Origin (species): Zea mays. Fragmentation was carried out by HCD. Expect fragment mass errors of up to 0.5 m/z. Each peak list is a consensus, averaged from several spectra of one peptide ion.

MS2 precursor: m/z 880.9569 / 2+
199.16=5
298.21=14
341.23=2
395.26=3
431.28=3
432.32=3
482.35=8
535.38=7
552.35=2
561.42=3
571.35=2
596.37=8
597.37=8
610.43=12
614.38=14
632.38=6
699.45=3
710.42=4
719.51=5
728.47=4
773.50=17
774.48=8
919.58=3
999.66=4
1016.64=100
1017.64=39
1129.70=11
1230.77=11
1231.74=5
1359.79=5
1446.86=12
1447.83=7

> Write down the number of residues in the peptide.
Number of residues: 16.

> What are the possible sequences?
NSLSETIPEAIAQYPK (confident, 99%)

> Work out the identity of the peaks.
{"535.38": "y4", "719.51": "y6", "919.58": "y8", "1016.64": "y9", "1129.70": "y10", "1230.77": "y11", "1359.79": "y12", "1446.86": "y13", "632.38": "b6", "773.50": "y7-NH3", "999.66": "y9-NH3", "298.21": "b3-NH3", "614.38": "b6-H2O", "728.47": "b7-NH3", "774.48": "y7-NH3 isotope", "1017.64": "y9 isotope", "1231.74": "y11 isotope", "1447.83": "y13 isotope"}

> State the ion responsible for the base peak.
Peak m/z 1016.64 -> y9: the last 9 residues (PEAIAQYPK), charge 1+.

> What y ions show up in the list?
y4, y6, y8, y9, y10, y11, y12 and y13.